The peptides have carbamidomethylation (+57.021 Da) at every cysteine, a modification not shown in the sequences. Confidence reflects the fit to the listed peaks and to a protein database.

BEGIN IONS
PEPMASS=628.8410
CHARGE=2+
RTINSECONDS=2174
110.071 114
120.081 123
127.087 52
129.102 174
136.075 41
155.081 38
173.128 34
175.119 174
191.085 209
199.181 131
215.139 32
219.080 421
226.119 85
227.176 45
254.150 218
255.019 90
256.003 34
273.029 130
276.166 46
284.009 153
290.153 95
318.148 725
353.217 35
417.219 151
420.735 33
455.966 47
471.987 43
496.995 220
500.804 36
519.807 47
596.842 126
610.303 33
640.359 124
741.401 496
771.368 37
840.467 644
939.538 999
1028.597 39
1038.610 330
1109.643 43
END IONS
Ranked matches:
1) M(ox)AVVVTNHITR 0.99
Calculated mass: 1255.6707 Da
Precursor mass error: -2.6 ppm
From protein: DNA repair protein RAD51 homolog 4 (RAD51D, O75771)
Protein positions: 243-253
Taxon: Homo sapiens
Order not shown by the fragments: N7-I9
Peak labels: 175.119 y1; 276.166 y2; 640.359 y5; 741.401 y6; 840.467 y7; 420.735 y7^2; 939.538 y8; 1038.610 y9; 519.807 y9^2; 1109.643 y10; 219.080 b2; 318.148 b3; 417.219 b4; 155.081 b2-64; 254.150 b3-64; 353.217 b4-64; 191.085 a2; 290.153 a3; 596.842 prec-64^2; 215.139 int(IT); 110.071 Imm-H

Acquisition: Organism(s): Homo sapiens. Note that fragmentation was by HCD.